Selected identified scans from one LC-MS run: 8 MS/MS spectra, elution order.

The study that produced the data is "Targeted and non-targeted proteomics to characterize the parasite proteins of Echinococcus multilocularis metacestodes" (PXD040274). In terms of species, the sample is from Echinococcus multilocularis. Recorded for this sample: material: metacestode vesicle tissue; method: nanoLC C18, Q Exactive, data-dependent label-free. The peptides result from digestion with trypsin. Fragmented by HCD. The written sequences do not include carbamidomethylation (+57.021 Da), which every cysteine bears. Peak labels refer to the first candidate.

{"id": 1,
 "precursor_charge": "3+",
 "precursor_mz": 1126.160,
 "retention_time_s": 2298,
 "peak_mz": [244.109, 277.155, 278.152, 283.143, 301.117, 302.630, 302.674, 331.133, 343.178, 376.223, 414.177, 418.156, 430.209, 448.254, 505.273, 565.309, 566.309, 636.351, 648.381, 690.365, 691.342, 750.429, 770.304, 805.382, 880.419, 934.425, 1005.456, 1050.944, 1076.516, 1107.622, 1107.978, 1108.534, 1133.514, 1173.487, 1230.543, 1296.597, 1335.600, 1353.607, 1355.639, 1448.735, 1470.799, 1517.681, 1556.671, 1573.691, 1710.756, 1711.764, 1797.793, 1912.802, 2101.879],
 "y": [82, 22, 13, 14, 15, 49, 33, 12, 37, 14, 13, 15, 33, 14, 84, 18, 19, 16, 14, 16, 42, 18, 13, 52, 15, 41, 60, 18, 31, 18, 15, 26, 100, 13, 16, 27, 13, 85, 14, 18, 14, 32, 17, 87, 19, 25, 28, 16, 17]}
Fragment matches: 448.254 = y_4; 505.273 = y_5 +G; 691.342 = y_7 +GE; 805.382 = y_8 +N; 934.425 = y_9 +E; 1005.456 = y_10 +A; 1076.516 = y_11 +A; 1133.514 = y_12 +G; 1296.597 = y_13 +Y; 1353.607 = y_14 +G; 1573.691 = y_16 +GY; 1710.756 = y_17 +H; 1797.793 = y_18 +S; 1912.802 = y_19 +D; 1050.944 = y_21++ +GM; 343.178 = b_3 +VGW; 430.209 = b_4 +S; 1335.600 = y_14-H2O; 1556.671 = y_16-NH3; 244.109 = GW internal; 301.117 = NDA internal; 418.156 = STND internal; 1711.764 = y_17 M+1
Ranking:
1. VGWSTNDASLMLGMDSHGYGYGAAENGEGSSVR via the M+1 peak | 0.95
Modified residues: none
Calculated mass: 3374.4568 Da
Protein match: SPRY domain containing protein (EmuJ_000446700, A0A068XYB7)
Organism: Echinococcus multilocularis

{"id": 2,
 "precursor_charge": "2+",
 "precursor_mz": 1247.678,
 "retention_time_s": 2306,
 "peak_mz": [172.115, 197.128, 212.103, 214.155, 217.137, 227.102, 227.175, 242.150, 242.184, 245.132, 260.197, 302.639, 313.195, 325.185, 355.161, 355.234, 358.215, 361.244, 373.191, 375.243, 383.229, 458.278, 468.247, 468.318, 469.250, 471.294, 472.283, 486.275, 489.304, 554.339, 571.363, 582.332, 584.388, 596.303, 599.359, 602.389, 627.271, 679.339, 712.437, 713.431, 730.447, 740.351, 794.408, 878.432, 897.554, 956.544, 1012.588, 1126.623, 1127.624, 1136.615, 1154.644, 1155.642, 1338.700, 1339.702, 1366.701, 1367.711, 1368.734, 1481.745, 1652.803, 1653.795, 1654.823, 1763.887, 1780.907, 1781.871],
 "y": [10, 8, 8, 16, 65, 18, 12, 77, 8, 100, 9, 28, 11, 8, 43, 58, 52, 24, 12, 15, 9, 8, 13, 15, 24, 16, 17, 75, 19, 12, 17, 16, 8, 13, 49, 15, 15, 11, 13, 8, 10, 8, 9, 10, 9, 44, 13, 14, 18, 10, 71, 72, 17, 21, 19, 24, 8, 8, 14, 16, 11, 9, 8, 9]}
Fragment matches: 260.197 = y_2 +IK; 361.244 = y_3 +T; 489.304 = y_4 +Q; 602.389 = y_5 +L; 730.447 = y_6 +Q; 956.544 = y_8 +PE; 1154.644 = y_10 +PT; 1652.803 = y_15; 1780.907 = y_16 +K; 245.132 = b_2 +ML; 358.215 = b_3 +L; 486.275 = b_4 +Q; 599.359 = b_5 +I; 712.437 = b_6 +L; 897.554 = b_8 +KG; 1012.588 = b_9 +D; 1126.623 = b_10 +N; 1338.700 = b_12 +PD; 242.184 = y_2-H2O; 471.294 = y_4-H2O; 472.283 = y_4-NH3; 1763.887 = y_16-NH3; 469.250 = b_4-NH3; 582.332 = b_5-NH3; 217.137 = a_2; 458.278 = a_4; 571.363 = a_5; 212.103 = NP internal; 214.155 = LQ-CO internal; 227.102 = PE internal; 227.175 = LL internal; 242.150 = LQ internal; 355.161 = PEQ internal; 355.234 = LLQ internal; 468.247 = PEQL internal; 468.318 = LLQI internal; 596.303 = PEQLQ internal; 1127.624 = b_10 M+1; 1155.642 = y_10 M+1; 1339.702 = b_12 M+1; 1653.795 = y_15 M+1
Ranking:
1. MLLQILKGDNPDPTPEQLQTIK via the M+2 peak | 0.95
Modified residues: none
Calculated mass: 2491.3356 Da
Protein match: Annexin (EmuJ_000193700, A0A087W0H7)
Organism: Echinococcus multilocularis

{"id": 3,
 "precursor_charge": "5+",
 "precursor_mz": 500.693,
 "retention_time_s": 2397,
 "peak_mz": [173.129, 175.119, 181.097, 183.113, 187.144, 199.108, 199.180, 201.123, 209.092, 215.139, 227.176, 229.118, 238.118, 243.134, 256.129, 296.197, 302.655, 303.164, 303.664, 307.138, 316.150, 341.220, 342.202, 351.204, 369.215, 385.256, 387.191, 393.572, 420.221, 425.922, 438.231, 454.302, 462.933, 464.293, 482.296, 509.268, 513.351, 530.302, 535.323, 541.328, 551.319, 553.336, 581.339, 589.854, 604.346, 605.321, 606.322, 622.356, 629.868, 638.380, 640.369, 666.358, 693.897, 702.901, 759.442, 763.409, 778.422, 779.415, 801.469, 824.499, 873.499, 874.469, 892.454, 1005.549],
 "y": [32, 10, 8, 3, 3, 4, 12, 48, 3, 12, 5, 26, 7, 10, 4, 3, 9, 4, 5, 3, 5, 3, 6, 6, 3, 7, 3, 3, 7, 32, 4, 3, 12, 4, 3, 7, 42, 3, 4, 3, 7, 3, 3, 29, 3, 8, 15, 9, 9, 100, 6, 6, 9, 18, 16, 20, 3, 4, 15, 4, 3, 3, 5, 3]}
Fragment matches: 175.119 = y_1 +R; 385.256 = y_3 +PL; 513.351 = y_4 +K; 824.499 = y_7 +PVD; 541.328 = y_9++ +TR; 589.854 = y_10++ +P; 393.572 = y_10+++; 638.380 = y_11++ +P; 425.922 = y_11+++; 702.901 = y_12++ +E; 759.442 = y_13++ +I; 873.499 = y_15++ +DL; 256.129 = b_3 +GPT; 369.215 = b_4 +L; 482.296 = b_5 +L; 553.336 = b_6 +A; 640.369 = b_7 +S; 581.339 = y_10-NH3++; 629.868 = y_11-NH3++; 693.897 = y_12-H2O++; 238.118 = b_3-H2O; 351.204 = b_4-H2O; 535.323 = b_6-H2O; 622.356 = b_7-H2O; 341.220 = a_4; 454.302 = a_5; 173.129 = SI-CO internal; 181.097 = PT-H2O internal; 183.113 = SI-H2O internal; 187.144 = TL-CO internal; 199.108 = PT internal; 199.180 = LL-CO internal; 201.123 = SI internal; 215.139 = TL internal; 227.176 = LL internal; 229.118 = ID internal; 243.134 = IE internal; 316.150 = SID internal; 342.202 = IDL internal; 387.191 = ASID internal; 666.358 = PTRPVD internal
Ranking:
1. GPTLLASIDLIEPPTRPVDKPLR via the M+1 peak | 0.99
Modified residues: none
Calculated mass: 2497.4268 Da

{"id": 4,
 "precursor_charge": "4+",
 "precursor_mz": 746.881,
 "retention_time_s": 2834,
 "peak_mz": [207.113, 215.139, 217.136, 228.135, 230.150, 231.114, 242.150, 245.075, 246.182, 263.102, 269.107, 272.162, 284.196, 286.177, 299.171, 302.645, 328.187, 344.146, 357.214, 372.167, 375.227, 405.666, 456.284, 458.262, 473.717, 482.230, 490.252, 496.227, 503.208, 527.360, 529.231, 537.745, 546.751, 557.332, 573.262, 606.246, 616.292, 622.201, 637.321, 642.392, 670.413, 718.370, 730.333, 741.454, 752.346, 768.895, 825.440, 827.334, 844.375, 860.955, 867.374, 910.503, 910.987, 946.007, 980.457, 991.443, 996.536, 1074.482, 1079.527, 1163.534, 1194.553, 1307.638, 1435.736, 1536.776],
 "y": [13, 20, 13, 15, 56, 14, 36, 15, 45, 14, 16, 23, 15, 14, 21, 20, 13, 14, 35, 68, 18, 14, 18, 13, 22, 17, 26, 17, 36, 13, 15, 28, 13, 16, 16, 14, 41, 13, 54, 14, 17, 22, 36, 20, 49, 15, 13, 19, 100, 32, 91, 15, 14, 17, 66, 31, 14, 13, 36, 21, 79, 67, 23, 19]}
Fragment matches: 246.182 = y_2 +VK; 375.227 = y_3 +E; 490.252 = y_4 +D; 637.321 = y_5 +F; 752.346 = y_6 +D; 867.374 = y_7 +D; 980.457 = y_8 +L; 1079.527 = y_9 +V; 1194.553 = y_10 +D; 1307.638 = y_11 +L; 1435.736 = y_12 +K; 718.370 = y_12++; 1536.776 = y_13 +T; 768.895 = y_13++; 825.440 = y_14++ +L; 860.955 = y_15++ +A; 946.007 = y_17++ +AV; 996.536 = y_18++ +T; 372.167 = b_3 +YAH; 503.208 = b_4 +M; 616.292 = b_5 +I; 730.333 = b_6 +N; 844.375 = b_7 +N; 991.443 = b_8 +F; 496.227 = b_8++; 546.751 = b_9++ +T; 1163.534 = b_10 +A; 357.214 = y_3-H2O; 1074.482 = b_9-H2O; 537.745 = b_9-H2O++; 573.262 = b_10-H2O++; 207.113 = a_2; 215.139 = LT internal; 228.135 = IN internal; 230.150 = TK internal; 242.150 = AVA internal; 245.075 = DE internal; 263.102 = DF internal; 269.107 = HM internal; 272.162 = TAV internal; 284.196 = VAL internal; 286.177 = ALT internal; 328.187 = LDV internal; 344.146 = LDD internal; 456.284 = KLDV internal; 458.262 = TKLD internal
Ranking:
1. YAHMINNFTAVALTKLDVLDDFDEVK via the M+2 peak | 0.99
Modified residues: none
Calculated mass: 2981.4845 Da
Protein match: Adenylosuccinate synthetase (EmuJ_001056900, A0A068YL28)
Organism: Echinococcus multilocularis

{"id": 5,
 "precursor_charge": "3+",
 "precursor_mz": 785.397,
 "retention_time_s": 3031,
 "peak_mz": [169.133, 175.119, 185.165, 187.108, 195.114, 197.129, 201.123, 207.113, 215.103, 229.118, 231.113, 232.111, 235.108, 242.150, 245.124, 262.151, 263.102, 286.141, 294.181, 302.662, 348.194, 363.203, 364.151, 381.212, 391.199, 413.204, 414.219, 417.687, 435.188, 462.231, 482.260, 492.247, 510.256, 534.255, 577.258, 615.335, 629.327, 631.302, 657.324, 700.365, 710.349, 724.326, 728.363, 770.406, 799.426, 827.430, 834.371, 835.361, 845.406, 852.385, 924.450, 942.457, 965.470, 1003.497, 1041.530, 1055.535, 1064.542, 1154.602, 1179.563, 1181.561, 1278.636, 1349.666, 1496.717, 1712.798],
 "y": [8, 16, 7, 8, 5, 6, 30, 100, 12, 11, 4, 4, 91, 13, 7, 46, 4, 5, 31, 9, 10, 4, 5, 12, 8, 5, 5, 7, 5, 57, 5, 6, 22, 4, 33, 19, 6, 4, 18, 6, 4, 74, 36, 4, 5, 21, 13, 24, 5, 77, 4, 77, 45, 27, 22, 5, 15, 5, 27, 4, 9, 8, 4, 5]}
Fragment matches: 175.119 = y_1 +R; 262.151 = y_2 +S; 462.231 = y_4 +AE; 577.258 = y_5 +D; 724.326 = y_6 +F; 852.385 = y_7 +Q; 965.470 = y_8 +I; 1064.542 = y_9 +V; 1179.563 = y_10 +D; 1278.636 = y_11 +V; 1349.666 = y_12 +A; 1003.497 = y_18++; 235.108 = b_2 +SF; 348.194 = b_3 +I; 245.124 = y_2-NH3; 834.371 = y_7-H2O; 835.361 = y_7-NH3; 417.687 = y_7-H2O++; 631.302 = y_11-NH3++; 207.113 = a_2; 169.133 = PV-CO internal; 187.108 = VS internal; 195.114 = PP internal; 197.129 = PV internal; 215.103 = VD internal; 242.150 = IQ internal; 263.102 = FD internal; 286.141 = AVD internal; 294.181 = PPV internal; 364.151 = SEF internal; 381.212 = PPVS internal; 413.204 = PVSE internal; 435.188 = SEFA internal; 510.256 = PPVSE internal; 657.324 = PPVSEF internal
Ranking:
1. SFIPPVSEFAVDVIQFDAESR via the M+1 peak | 0.99
Modified residues: none
Calculated mass: 2352.1638 Da
Protein match: Probable mannose-6-phosphate isomerase (PMIH, Q9GP38)
Organism: Echinococcus multilocularis

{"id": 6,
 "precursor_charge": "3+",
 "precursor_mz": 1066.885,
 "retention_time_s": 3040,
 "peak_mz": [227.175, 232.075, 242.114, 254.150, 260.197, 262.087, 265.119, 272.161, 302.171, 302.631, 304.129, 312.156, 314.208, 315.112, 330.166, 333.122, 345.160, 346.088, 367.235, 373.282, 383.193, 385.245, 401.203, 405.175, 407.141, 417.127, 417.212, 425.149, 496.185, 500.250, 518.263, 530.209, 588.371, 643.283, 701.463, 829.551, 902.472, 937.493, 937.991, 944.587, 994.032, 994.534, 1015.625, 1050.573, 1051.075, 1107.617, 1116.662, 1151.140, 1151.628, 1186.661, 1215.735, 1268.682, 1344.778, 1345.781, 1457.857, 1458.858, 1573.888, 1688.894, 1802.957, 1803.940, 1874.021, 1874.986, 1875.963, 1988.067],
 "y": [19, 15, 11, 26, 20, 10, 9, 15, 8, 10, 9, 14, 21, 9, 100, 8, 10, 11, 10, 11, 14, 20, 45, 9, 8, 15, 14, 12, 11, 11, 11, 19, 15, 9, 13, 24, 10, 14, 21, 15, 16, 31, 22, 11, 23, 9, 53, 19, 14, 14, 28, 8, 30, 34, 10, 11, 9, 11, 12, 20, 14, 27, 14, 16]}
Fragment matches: 260.197 = y_2 +LK; 373.282 = y_3 +L; 588.371 = y_5 +NT; 701.463 = y_6 +L; 829.551 = y_7 +K; 944.587 = y_8 +D; 1015.625 = y_9 +A; 1116.662 = y_10 +T; 1215.735 = y_11 +V; 1344.778 = y_12 +E; 1457.857 = y_13 +I; 1802.957 = y_16 +DDD; 937.493 = y_17++ +A; 994.032 = y_18++ +L; 1050.573 = y_19++ +I; 330.166 = b_3 +SEI; 401.203 = b_4 +A; 312.156 = b_3-H2O; 383.193 = b_4-H2O; 302.171 = a_3; 227.175 = LI internal; 232.075 = AC internal; 254.150 = ASL-H2O internal; 262.087 = CT internal; 265.119 = TY internal; 272.161 = ASL internal; 314.208 = SLI internal; 315.112 = ACT-H2O internal; 333.122 = ACT internal; 345.160 = IAC internal; 346.088 = DDD internal; 385.245 = ASLI internal; 407.141 = CTY-H2O internal; 417.127 = ADDD internal; 425.149 = CTY internal; 496.185 = ACTY internal; 937.991 = y_17++ M+1; 994.534 = y_18++ M+1; 1051.075 = y_19++ M+1; 1345.781 = y_12 M+1; 1458.858 = y_13 M+1
Ranking:
1. SEIACTYASLILADDDIEVTADKLNTLLK via the M+3 peak | 0.99
Modified residues: only the fixed ones
Calculated mass: 3194.6268 Da
Protein match: Large ribosomal subunit protein P1 (EmuJ_001195100, A0A068XUG9)
Organism: Echinococcus multilocularis

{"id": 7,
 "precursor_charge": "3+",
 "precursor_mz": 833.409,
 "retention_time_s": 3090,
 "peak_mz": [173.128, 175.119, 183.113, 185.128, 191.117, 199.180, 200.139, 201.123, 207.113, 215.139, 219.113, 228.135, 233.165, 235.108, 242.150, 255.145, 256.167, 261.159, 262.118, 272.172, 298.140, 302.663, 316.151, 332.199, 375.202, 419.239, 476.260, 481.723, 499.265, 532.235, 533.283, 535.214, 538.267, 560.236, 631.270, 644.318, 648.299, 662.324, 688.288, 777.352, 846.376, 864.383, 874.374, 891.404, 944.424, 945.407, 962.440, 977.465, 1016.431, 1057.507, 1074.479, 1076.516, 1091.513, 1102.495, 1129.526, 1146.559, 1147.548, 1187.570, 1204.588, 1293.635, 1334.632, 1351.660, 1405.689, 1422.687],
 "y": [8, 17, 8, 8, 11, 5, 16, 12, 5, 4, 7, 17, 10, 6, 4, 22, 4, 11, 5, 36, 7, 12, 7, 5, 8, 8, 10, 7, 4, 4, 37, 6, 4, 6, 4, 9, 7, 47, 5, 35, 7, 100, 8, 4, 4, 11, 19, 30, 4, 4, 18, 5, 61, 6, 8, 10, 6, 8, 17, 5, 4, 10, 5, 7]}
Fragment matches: 175.119 = y_1 +R; 272.172 = y_2 +P; 419.239 = y_3 +F; 476.260 = y_4 +G; 533.283 = y_5 +G; 662.324 = y_6 +E; 777.352 = y_7 +D; 864.383 = y_8 +S; 977.465 = y_9 +L; 1091.513 = y_10 +N; 1204.588 = y_11 +L; 1351.660 = y_12 +F; 201.123 = b_2 +LS; 316.151 = b_3 +D; 648.299 = b_6 +FNA; 891.404 = b_8 +GW; 962.440 = b_9 +A; 1146.559 = b_11 +LA; 1293.635 = b_12 +F; 255.145 = y_2-NH3; 644.318 = y_6-H2O; 846.376 = y_8-H2O; 1074.479 = y_10-NH3; 1187.570 = y_11-NH3; 1334.632 = y_12-NH3; 183.113 = b_2-H2O; 298.140 = b_3-H2O; 560.236 = b_5-NH3; 631.270 = b_6-NH3; 688.288 = b_7-NH3; 874.374 = b_8-NH3; 944.424 = b_9-H2O; 945.407 = b_9-NH3; 1057.507 = b_10-H2O; 1129.526 = b_11-NH3; 173.128 = a_2; 185.128 = AL internal; 191.117 = AF-CO internal; 200.139 = LN-CO internal; 219.113 = AF internal; 228.135 = LN internal; 233.165 = FL-CO internal; 256.167 = ALA internal; 261.159 = FL internal; 262.118 = FN internal; 332.199 = LAF internal; 375.202 = FLN internal
Ranking:
1. LSDFNAGWALAFLNLSDEGGFPR via the M+1 peak | 0.99
Modified residues: none
Calculated mass: 2496.2074 Da
Protein match: Alpha-galactosidase (EmuJ_000340500, A0A068Y1K3)
Organism: Echinococcus multilocularis

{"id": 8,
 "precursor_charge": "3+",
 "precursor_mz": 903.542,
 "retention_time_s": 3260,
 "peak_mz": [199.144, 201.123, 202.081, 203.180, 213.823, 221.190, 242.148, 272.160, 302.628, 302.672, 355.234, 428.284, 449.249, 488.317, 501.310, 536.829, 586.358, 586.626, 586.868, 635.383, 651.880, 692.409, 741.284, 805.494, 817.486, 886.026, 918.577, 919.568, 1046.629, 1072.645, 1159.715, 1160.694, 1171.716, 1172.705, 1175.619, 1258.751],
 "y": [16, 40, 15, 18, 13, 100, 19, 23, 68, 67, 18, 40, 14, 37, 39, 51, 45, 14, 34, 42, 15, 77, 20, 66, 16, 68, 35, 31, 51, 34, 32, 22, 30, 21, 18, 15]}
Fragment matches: 488.317 = y_4; 635.383 = y_5 +F; 692.409 = y_6 +G; 805.494 = y_7 +I; 918.577 = y_8 +I; 1046.629 = y_9 +Q; 1159.715 = y_10 +L; 201.123 = b_2 +VT; 817.486 = b_7; 501.310 = b_9++ +LA; 1072.645 = b_10 +A; 536.829 = b_10++; 1171.716 = b_11 +V; 586.358 = b_11++; 651.880 = b_12++ +M; 1258.751 = b_23-NH3++; 242.148 = LQ internal; 355.234 = LQI internal
Ranking:
1. VTRSFLILAAVMFVLQIIGFSLLR via the M+1 peak | 0.99
Modified residues: none
Calculated mass: 2706.6023 Da